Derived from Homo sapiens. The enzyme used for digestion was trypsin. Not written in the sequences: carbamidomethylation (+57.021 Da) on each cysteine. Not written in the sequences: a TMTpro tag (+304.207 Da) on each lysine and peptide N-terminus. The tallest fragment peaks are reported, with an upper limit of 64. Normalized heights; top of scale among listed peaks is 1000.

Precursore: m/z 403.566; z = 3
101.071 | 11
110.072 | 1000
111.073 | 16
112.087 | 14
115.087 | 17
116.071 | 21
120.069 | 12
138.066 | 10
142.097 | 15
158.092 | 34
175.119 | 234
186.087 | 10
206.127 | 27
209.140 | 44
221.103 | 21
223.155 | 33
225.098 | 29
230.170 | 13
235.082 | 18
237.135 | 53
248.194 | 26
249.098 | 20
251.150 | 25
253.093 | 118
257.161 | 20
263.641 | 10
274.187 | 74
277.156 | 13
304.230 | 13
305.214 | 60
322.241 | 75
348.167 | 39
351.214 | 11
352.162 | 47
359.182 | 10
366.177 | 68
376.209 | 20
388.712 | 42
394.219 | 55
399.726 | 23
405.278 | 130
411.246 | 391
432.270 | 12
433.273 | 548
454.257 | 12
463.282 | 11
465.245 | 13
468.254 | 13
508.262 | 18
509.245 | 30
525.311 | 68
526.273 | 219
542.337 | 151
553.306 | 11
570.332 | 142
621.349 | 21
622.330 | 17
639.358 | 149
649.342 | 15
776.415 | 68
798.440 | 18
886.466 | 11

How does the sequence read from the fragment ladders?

Precursor m/z 403.566, charge 3+, neutral mass 1207.676 Da.

y ladder as read from the C-terminus, with water plus a proton (19.018) as the base:
y1 175.119: +156.101 = R
y2 274.187: +99.068 = V
y3 411.246: +137.059 = H
y4 526.273: +115.027 = D
y5 639.358: +113.085 = L/I
y6 776.415: +137.057 = H
Remaining mass between the last y ion and MH+: 432.27 = Q with the terminal +304.21

Here is the b series, read from the N-terminus and starting from a proton (1.007):
b1 433.273: +432.266 = Q with the terminal +304.21
b2 570.332: +137.059 = H
b4 798.440: +228.108 = maybe D + L/I, or E + V, or M + P; order not shown
Delta (MH+ - H2O - last b): 392.23 = an unassigned stretch

The matching sequence is QHLDHVR, which has a calculated mass of 1207.675 Da. The mass differences alone cannot distinguish L from I.

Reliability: confident
Labelled peaks: 110.07 is immonium H; 433.27 is b1; 411.25 is y3; 175.12 is y1; 526.27 is y4; 542.34 is a2; 639.36 is y5; 570.33 is b2; 405.28 is a1; 253.09 is internal DH; 274.19 is y2; 366.18 is internal HLD; 776.42 is y6; 305.21 is intact tag; 394.22 is y3-NH3; 237.14 is internal HV; 352.16 is internal DHV; 209.14 is internal HV-CO; 388.71 is y6 2+; 158.09 is y1-NH3; 223.16 is internal HL-CO; 509.25 is y4-NH3; 225.10 is internal DH-CO; 206.13 is y3 2+; 251.15 is internal HL; 399.73 is b4 2+; 621.35 is y5-H2O; 257.16 is y2-NH3; 798.44 is b4; 508.26 is y4-H2O; 622.33 is y5-NH3; 112.09 is immonium R-NH3; 277.16 is b2-NH3 2+; 468.25 is b5 2+; 465.25 is internal LDHV; 553.31 is b2-NH3; 101.07 is immonium Q; 263.64 is y4 2+